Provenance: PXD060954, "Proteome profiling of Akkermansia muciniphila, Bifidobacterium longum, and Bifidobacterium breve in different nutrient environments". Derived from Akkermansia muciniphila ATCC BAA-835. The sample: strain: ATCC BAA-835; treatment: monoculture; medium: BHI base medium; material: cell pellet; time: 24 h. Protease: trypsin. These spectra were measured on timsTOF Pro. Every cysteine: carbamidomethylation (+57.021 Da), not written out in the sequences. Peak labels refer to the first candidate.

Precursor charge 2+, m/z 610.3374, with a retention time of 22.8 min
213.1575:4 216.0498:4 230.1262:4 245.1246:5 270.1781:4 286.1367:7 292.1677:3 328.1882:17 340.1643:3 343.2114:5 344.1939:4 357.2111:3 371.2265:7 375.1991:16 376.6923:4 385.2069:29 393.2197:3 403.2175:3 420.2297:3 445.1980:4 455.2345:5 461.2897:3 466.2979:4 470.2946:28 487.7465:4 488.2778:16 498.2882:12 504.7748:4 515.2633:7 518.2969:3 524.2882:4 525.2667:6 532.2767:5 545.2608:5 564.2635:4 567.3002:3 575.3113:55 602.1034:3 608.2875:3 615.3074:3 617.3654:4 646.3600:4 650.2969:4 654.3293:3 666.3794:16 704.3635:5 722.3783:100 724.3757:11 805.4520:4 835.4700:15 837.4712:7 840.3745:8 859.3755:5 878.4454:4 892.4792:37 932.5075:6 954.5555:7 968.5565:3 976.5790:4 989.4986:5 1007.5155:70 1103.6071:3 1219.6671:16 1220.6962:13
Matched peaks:
- 375.1991: y3
- 488.2778: y4
- 575.3113: y5
- 722.3783: y6
- 835.4700: y7
- 892.4792: y8
- 1007.5155: y9
- 213.1575: b2
- 328.1882: b3
- 385.2069: b4
- 498.2882: b5
- 704.3635: y6-H2O
- 989.4986: y9-H2O
- 357.2111: a4
- 470.2946: a5
- 1219.6671: precursor
- 286.1367: int LDG
Call: VLDGLFSLAER
Confidence: confident, 99%
Mods: none
Monoisotopic mass: 1218.6608 Da
Share of listed intensity explained: 66%
Source protein: oligopeptidase A (Amuc_2040, B2UP79)
Location: 391-401
Organism: Akkermansia muciniphila
Neutral mass: 1218.660 Da
Residues the ladder does not order: V1-L2, A9-R11